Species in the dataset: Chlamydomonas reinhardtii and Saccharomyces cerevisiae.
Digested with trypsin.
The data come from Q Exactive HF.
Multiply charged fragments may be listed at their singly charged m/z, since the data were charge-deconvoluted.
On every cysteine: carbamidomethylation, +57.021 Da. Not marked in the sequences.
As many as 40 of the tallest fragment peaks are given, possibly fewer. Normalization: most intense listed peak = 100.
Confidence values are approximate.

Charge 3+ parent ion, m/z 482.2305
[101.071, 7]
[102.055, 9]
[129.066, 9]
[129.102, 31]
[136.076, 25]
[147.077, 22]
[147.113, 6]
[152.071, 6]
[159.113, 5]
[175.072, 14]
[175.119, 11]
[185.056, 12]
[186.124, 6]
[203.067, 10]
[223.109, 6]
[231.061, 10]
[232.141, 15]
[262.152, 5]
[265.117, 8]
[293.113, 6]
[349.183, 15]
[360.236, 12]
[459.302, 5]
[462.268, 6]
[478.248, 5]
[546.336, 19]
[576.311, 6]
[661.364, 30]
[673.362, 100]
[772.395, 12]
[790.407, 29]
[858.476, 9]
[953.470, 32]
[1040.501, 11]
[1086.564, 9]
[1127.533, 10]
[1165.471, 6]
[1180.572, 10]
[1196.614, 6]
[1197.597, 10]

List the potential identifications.
  DDQNNGKPNLSSR - 99%

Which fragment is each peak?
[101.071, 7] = immonium Q
[102.055, 9] = n/a
[129.066, 9] = n/a
[129.102, 31] = n/a
[136.076, 25] = n/a
[147.077, 22] = n/a
[147.113, 6] = n/a
[152.071, 6] = n/a
[159.113, 5] = n/a
[175.072, 14] = n/a
[175.119, 11] = y1+
[185.056, 12] = n/a
[186.124, 6] = n/a
[203.067, 10] = a2+
[223.109, 6] = n/a
[231.061, 10] = b2+
[232.141, 15] = n/a
[262.152, 5] = y2+
[265.117, 8] = n/a
[293.113, 6] = n/a
[349.183, 15] = y3+
[360.236, 12] = n/a
[459.302, 5] = n/a
[462.268, 6] = y4+
[478.248, 5] = y9-NH3++
[546.336, 19] = n/a
[576.311, 6] = y5+
[661.364, 30] = n/a
[673.362, 100] = y6+
[772.395, 12] = n/a
[790.407, 29] = n/a
[858.476, 9] = y8+
[953.470, 32] = n/a
[1040.501, 11] = n/a
[1086.564, 9] = y10+
[1127.533, 10] = n/a
[1165.471, 6] = n/a
[1180.572, 10] = n/a
[1196.614, 6] = y11-H2O+
[1197.597, 10] = y11-NH3+

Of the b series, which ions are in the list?
b2.

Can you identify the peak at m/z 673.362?
Peak at m/z 673.362, assigned y6+: the last 6 residues (PNLSSR), charge 1+.

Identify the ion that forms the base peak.
m/z 673.362 is identified as y6+, representing the last 6 residues (PNLSSR), charge 1+.

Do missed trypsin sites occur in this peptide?
Count: 0.